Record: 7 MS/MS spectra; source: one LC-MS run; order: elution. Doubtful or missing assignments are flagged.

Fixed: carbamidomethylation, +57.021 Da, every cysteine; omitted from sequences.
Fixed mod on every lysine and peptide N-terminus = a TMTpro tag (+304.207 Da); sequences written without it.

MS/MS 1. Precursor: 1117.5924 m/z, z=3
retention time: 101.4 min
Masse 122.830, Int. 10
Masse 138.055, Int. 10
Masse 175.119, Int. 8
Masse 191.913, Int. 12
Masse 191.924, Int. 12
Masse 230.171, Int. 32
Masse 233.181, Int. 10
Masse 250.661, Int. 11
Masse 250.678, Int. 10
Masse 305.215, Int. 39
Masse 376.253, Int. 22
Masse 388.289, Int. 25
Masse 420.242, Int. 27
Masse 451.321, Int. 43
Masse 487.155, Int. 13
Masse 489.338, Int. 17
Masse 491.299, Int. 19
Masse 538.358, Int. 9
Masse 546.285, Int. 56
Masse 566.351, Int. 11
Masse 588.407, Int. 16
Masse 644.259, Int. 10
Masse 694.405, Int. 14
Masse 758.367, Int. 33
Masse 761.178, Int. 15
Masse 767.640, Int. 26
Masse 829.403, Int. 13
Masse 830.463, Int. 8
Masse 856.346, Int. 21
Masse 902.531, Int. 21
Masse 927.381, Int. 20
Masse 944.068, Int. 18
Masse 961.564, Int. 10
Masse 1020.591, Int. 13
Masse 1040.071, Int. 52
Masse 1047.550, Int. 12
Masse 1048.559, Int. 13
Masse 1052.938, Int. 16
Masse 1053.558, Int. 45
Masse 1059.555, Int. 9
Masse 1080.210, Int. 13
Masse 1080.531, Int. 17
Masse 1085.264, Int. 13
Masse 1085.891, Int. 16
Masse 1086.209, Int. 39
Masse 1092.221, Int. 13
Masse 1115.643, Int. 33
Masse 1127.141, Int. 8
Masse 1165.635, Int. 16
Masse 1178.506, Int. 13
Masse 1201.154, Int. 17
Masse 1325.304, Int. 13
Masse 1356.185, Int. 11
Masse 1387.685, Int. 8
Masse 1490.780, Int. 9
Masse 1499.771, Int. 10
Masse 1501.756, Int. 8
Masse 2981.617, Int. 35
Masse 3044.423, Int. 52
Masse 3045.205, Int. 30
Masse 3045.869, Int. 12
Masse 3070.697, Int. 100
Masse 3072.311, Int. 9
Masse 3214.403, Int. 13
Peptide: ALVTSGS(ph)PAES(ph)PLKEPGPAVQDK - tentative, 60%; ALVTS(ph)GSPAES(ph)PLKEPGPAVQDK - doubtful, 15%; ALVT(ph)SGSPAES(ph)PLKEPGPAVQDK - doubtful, 10%
Peak identities for the first candidate: 305.215 -> tag ion, 376.253 -> b1, 451.321 -> y1, 489.338 -> b2, 566.351 -> y2, 588.407 -> b3, 694.405 -> y3, 902.531 -> b7-H3PO4, 944.068 -> y12 2+, 961.564 -> y6, 1115.643 -> y8, 1127.141 -> y16-H3PO4 2+

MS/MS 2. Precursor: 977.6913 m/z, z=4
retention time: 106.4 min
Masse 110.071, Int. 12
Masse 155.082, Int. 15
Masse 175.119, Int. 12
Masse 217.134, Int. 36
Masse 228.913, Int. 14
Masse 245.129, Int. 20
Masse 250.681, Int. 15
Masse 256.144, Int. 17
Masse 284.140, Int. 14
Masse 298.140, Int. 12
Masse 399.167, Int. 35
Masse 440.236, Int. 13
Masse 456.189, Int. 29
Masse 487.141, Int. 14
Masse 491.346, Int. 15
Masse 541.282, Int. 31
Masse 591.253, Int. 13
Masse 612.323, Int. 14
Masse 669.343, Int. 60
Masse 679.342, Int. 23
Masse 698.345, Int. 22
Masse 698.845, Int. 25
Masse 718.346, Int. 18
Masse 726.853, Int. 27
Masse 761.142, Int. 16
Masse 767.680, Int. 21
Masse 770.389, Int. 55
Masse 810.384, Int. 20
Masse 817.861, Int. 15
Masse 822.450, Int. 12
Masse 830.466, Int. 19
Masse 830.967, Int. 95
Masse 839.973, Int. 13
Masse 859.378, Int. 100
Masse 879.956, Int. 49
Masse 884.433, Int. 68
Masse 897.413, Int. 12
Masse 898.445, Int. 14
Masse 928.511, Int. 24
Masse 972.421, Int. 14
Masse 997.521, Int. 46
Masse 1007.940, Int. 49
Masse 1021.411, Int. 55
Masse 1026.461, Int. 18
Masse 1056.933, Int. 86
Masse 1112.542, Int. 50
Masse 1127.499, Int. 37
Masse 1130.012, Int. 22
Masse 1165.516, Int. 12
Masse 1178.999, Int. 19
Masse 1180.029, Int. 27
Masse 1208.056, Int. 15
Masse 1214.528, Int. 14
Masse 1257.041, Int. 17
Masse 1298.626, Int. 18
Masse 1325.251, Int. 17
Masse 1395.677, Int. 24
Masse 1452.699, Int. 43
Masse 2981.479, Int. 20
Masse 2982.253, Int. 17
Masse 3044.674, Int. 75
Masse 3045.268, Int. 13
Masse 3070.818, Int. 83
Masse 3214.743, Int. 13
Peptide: NMEMSETPESHGT(ph)PEAPFVGPWDLNTGATHQR - fairly confident, 90%; NMEMSETPES(ph)HGTPEAPFVGPWDLNTGATHQR - doubtful, 5%
Explained intensity: 67% | Bonds covered: 21 of 31
Peak identities for the first candidate: 110.071 -> imm H, 155.082 -> int. GP, 175.119 -> y1, 217.134 -> int. PF-CO, 245.129 -> int. PF, 256.144 -> int. PW-CO, 284.140 -> int. PW, 298.140 -> int. PEA, 399.167 -> int. PWD, 440.236 -> y3, 456.189 -> int. GPWD, 541.282 -> y4, 612.323 -> y5, 669.343 -> y6, 679.342 -> b3, 698.345 -> y12 2+, 698.845 -> y12 2+ isotope, 718.346 -> y13-NH3 2+, 726.853 -> y13 2+, 770.389 -> y7, 810.384 -> b4, 817.861 -> b12 2+, 859.378 -> b13-H3PO4 2+, 884.433 -> y8, 897.413 -> b5, 898.445 -> y16 2+, 972.421 -> b15-H3PO4 2+, 997.521 -> y9, 1007.940 -> b16-H3PO4 2+, 1021.411 -> b15 2+, 1026.461 -> b6, 1056.933 -> b16 2+, 1112.542 -> y10, 1127.499 -> b7, 1130.012 -> b18-H3PO4 2+, 1178.999 -> b18 2+, 1208.056 -> b20-H3PO4 2+, 1257.041 -> b20 2+, 1298.626 -> y11, 1395.677 -> y12, 1452.699 -> y13

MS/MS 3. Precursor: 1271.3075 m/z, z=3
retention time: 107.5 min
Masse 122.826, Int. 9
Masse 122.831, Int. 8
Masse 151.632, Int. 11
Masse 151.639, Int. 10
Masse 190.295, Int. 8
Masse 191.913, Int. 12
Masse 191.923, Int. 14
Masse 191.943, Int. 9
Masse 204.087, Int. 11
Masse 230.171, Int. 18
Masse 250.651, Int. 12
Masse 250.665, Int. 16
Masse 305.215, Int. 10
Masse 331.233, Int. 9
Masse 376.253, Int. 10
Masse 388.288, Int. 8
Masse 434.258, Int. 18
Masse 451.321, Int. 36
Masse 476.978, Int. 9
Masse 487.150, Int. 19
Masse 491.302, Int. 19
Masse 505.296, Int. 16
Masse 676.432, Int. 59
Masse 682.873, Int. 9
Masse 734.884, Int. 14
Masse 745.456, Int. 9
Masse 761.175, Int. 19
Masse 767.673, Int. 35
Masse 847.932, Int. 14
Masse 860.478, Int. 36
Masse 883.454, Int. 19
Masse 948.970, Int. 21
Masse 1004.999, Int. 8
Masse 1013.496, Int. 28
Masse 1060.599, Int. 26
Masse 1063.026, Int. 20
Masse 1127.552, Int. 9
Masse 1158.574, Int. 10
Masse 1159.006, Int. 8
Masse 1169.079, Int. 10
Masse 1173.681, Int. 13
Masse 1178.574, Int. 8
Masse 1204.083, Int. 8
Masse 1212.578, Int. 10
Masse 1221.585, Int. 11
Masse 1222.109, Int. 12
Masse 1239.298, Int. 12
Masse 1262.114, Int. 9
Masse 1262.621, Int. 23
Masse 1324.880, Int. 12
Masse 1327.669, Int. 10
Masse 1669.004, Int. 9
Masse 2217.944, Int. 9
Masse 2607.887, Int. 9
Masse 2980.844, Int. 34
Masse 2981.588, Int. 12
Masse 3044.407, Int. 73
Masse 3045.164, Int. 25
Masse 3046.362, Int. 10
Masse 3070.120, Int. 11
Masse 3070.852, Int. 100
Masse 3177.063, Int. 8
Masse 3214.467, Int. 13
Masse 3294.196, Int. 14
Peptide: EAPKEECPEAM(ox)EVETSVISIDS(ph)PQK - confident, 99%
Explained intensity: 34% | Bonds covered: 10 of 24
Peak identities: 305.215 -> tag ion, 434.258 -> b1, 451.321 -> y1, 505.296 -> b2, 676.432 -> y3, 745.456 -> y4-H3PO4, 860.478 -> y5-H3PO4, 948.970 -> b11 2+, 1013.496 -> b12 2+, 1060.599 -> y7-H3PO4, 1063.026 -> b13 2+, 1127.552 -> b14 2+, 1158.574 -> y7, 1173.681 -> y8-H3PO4, 1212.578 -> b16-H2O 2+, 1221.585 -> b16 2+, 1262.114 -> b17-H2O 2+, 1262.621 -> b17-NH3 2+, 1327.669 -> b18 2+

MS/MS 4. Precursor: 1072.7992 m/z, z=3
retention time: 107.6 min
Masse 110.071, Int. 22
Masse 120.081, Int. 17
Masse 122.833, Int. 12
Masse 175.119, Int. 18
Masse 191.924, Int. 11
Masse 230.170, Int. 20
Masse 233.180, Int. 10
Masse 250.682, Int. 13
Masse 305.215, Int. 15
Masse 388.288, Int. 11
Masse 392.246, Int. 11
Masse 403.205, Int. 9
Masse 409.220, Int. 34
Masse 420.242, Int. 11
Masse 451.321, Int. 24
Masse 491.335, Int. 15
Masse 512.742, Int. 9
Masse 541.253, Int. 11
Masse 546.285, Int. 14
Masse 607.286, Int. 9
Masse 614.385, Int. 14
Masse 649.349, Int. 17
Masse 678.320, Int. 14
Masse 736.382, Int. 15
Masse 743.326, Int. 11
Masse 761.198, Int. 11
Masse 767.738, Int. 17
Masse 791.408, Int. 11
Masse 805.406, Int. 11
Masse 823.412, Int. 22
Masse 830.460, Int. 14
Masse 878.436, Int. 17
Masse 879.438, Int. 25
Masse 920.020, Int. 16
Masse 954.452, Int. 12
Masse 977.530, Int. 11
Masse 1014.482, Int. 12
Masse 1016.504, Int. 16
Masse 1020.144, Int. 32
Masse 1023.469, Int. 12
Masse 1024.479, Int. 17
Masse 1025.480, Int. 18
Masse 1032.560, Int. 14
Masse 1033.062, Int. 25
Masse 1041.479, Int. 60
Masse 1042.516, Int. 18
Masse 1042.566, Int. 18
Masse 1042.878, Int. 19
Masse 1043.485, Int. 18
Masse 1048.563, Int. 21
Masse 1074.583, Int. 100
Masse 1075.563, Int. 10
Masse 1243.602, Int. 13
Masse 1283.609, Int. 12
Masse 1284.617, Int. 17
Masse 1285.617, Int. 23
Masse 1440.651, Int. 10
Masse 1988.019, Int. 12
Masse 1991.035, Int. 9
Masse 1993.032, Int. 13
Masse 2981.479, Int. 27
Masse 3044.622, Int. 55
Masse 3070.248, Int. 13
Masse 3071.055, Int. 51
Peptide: SEQSSMSIEFGQESPEHS(ph)LAM(ox)DFSR - tentative, 45%; SEQSSMSIEFGQES(ph)PEHSLAM(ox)DFSR - tentative, 45%
Peak identities for the first candidate: 110.071 -> imm H, 120.081 -> imm F, 175.119 -> y1, 305.215 -> tag ion, 392.246 -> b1, 409.220 -> y3, 607.286 -> y5-CH4SO, 649.349 -> b3, 678.320 -> y6-CH4SO, 736.382 -> b4, 791.408 -> y7-CH4SO, 805.406 -> b5-H2O, 823.412 -> b5, 954.452 -> b6, 1023.469 -> b7-H2O, 1041.479 -> b7, 1283.609 -> b9, 1284.617 -> b9 isotope, 1285.617 -> b9 2nd isotope

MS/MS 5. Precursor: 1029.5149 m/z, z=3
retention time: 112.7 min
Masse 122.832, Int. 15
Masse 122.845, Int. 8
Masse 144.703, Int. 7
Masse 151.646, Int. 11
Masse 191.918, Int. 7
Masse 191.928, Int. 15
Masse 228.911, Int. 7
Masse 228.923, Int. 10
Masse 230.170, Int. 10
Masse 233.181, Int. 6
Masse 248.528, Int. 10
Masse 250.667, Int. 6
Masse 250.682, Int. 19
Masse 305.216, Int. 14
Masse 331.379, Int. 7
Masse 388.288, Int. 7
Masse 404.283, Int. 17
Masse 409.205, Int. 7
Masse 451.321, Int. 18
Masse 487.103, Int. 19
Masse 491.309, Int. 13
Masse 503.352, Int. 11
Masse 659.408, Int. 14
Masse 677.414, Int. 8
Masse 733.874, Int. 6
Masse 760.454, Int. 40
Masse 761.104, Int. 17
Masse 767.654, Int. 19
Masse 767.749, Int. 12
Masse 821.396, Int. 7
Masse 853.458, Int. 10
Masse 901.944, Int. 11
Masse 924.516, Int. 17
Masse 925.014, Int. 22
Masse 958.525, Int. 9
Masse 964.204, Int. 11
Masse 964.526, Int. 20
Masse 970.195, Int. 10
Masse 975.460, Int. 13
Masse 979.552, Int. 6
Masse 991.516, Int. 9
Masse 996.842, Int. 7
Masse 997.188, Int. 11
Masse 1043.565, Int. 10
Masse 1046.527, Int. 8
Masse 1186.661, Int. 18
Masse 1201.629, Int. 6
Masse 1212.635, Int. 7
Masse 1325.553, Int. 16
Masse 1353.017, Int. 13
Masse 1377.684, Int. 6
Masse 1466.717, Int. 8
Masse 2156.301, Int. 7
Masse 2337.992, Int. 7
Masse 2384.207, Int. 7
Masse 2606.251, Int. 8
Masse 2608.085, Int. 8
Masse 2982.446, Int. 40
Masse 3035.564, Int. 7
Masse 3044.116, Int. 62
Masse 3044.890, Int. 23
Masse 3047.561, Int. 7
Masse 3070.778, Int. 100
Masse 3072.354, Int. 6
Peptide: VVSSPS(ph)MS(ph)PRPPVDPSELPPDK - tentative, 60%; VVSS(ph)PSMS(ph)PRPPVDPSELPPDK - doubtful, 20%; anything else - doubtful, 20%
Peak identities for the first candidate: 305.216 -> tag ion, 404.283 -> b1, 451.321 -> y1, 503.352 -> b2, 659.408 -> b4-H2O, 677.414 -> b4, 760.454 -> y4, 901.944 -> b14-H3PO4 2+, 924.516 -> y14 2+, 925.014 -> y14 2+ isotope, 996.842 -> p-H3PO4 3+, 1186.661 -> y8

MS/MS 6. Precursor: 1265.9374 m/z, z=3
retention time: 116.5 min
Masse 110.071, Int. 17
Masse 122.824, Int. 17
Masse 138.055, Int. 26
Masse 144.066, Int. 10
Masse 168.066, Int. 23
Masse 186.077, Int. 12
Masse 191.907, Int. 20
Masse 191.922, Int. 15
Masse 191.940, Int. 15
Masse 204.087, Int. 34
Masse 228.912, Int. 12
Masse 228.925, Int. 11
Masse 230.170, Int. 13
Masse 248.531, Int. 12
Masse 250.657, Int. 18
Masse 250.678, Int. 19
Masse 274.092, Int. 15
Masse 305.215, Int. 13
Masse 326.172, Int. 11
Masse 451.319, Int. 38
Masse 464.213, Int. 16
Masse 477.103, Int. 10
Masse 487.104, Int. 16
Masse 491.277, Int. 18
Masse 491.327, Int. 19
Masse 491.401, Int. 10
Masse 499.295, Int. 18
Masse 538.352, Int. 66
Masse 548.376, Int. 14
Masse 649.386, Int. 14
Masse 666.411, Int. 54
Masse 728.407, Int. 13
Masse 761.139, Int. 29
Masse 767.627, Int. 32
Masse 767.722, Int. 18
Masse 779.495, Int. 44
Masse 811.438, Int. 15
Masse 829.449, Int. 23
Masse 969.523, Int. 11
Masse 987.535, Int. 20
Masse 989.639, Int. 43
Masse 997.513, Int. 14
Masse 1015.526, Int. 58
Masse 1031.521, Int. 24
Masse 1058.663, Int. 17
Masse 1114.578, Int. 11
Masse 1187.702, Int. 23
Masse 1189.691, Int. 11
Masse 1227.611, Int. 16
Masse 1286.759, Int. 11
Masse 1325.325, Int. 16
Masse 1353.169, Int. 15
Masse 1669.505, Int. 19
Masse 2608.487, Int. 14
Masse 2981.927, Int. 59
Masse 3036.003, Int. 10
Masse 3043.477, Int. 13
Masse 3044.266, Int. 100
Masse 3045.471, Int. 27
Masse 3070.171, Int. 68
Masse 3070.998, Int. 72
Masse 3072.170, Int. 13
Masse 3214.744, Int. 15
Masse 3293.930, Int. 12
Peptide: GHTQTWPDTSS(ph)PEVM(ox)QTQVES(ph)PLLQSK - leaning, 65%; GHTQTWPDTS(ph)SPEVM(ox)QTQVES(ph)PLLQSK - doubtful, 15%; GHTQTWPDTSSPEVM(ox)QT(ph)QVES(ph)PLLQSK - doubtful, 5%; GHTQTWPDT(ph)SSPEVM(ox)QTQVES(ph)PLLQSK - doubtful, 5%
Peak identities for the first candidate: 110.071 -> imm H, 305.215 -> tag ion, 326.172 -> int. PEV, 451.319 -> y1, 499.295 -> b2, 538.352 -> y2, 649.386 -> y3-NH3, 666.411 -> y3, 728.407 -> b4, 779.495 -> y4, 811.438 -> b5-H2O, 829.449 -> b5, 987.535 -> a6, 989.639 -> y6, 997.513 -> b6-H2O, 1015.526 -> b6, 1058.663 -> y7-H3PO4, 1187.702 -> y8-H3PO4, 1227.611 -> b8, 1286.759 -> y9-H3PO4

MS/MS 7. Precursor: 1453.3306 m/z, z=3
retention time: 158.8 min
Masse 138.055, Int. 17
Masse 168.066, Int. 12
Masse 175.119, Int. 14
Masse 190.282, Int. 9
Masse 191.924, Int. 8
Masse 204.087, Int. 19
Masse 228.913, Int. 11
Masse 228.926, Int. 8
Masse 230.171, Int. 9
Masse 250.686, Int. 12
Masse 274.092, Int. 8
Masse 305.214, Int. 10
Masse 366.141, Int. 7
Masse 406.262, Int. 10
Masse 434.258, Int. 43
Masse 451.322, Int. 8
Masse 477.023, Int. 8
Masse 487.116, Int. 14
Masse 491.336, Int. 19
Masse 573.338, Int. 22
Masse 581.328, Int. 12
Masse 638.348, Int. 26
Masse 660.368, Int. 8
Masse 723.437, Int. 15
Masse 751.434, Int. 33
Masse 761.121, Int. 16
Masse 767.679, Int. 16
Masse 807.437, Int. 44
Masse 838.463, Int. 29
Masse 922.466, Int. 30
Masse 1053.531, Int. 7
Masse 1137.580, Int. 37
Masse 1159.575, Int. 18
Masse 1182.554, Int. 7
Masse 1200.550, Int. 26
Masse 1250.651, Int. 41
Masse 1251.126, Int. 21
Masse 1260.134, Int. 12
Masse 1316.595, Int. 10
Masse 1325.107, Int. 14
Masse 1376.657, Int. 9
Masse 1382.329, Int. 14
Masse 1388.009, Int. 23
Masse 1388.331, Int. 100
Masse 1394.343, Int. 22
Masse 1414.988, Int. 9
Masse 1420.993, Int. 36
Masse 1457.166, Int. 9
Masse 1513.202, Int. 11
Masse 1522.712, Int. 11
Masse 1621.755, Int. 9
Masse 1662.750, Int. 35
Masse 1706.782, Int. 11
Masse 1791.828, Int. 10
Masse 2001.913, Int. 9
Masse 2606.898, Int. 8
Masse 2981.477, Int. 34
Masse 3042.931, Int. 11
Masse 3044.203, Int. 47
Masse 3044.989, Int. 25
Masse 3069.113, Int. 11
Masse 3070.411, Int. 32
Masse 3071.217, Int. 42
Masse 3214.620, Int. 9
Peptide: EFGISPSDIPFS(ph)QGGGSRPDLS(ph)PSYDYDDFSPSITR - tentative, 45%; EFGISPSDIPFSQGGGS(ph)RPDLS(ph)PSYDYDDFSPSITR - tentative, 40%; anything else - doubtful, 15%
Peak identities for the first candidate: 175.119 -> y1, 305.214 -> tag ion, 406.262 -> a1, 434.258 -> b1, 573.338 -> y5, 581.328 -> b2, 638.348 -> b3, 660.368 -> y6, 723.437 -> a4, 751.434 -> b4, 807.437 -> y7, 838.463 -> b5, 922.466 -> y8, 1053.531 -> b18-H3PO4 2+, 1137.580 -> b8, 1159.575 -> b20-H3PO4 2+, 1182.554 -> y10-H2O, 1200.550 -> y10, 1250.651 -> b9, 1662.750 -> y14

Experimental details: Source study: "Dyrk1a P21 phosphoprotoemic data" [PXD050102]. Organism of origin: Mus musculus. The study characterises knock-in mice carrying a human autism-linked Dyrk1a frameshift mutation (I48K) and tests whether early chronic lithium treatment rescues their phenotypes. Whole-brain phospho-proteomes were compared between wild-type and mutant mice, vehicle- or lithium-treated, at postnatal day 21. Only two fraction runs are deposited, so each run likely holds several conditions. Conditions of this sample: material: whole brain; time: postnatal day 21; extract: phosphopeptide immunoaffinity enrichment. Protease for the digest: trypsin. Instrument and fragmentation method: Orbitrap Fusion, HCD.